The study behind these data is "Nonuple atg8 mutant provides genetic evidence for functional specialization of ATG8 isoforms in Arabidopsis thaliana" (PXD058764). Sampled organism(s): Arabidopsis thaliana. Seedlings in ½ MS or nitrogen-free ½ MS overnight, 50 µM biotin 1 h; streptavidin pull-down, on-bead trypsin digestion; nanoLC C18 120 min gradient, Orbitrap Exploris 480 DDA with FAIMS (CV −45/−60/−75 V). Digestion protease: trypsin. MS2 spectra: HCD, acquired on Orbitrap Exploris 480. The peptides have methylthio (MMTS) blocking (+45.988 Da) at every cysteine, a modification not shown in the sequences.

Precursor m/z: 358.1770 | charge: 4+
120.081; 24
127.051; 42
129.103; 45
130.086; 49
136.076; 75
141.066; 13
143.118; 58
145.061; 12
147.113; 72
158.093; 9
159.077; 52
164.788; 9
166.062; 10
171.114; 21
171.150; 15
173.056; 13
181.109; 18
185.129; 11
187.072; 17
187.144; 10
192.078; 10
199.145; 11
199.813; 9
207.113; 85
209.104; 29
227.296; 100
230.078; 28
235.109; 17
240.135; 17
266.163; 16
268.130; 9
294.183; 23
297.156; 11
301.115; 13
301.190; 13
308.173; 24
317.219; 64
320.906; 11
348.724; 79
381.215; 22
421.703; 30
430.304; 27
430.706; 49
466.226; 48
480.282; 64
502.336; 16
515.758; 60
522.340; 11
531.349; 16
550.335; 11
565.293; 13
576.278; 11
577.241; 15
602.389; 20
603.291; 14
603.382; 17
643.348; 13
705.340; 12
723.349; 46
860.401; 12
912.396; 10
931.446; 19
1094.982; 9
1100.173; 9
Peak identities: 147.11 = y1 +K; 576.28 = y4 +EYH; 723.35 = y5 +F; 860.40 = y6 +H; 430.71 = y6++; 931.45 = y7 +A; 466.23 = y7++; 515.76 = y8++ +V; 565.29 = y9++ +V; 230.08 = b3 +GGD; 301.12 = b4 +A; 129.10 = y1-H2O; 130.09 = y1-NH3; 266.16 = y2-H2O; 705.34 = y5-H2O; 421.70 = y6-H2O++; 308.17 = int. VAH; 577.24 = int. HFEY; 120.08 = immonium F; 136.08 = immonium Y
Proposed peptide: GGDAVVAHFEYHK (0.99)
Chemical formula: C65H92N18O19
Theoretical neutral mass: 1428.6786 Da
Share of listed intensity explained: 39%
Backbone bonds with an ion: 8 of 12
Order taken from the database: G1-D3, E10-H12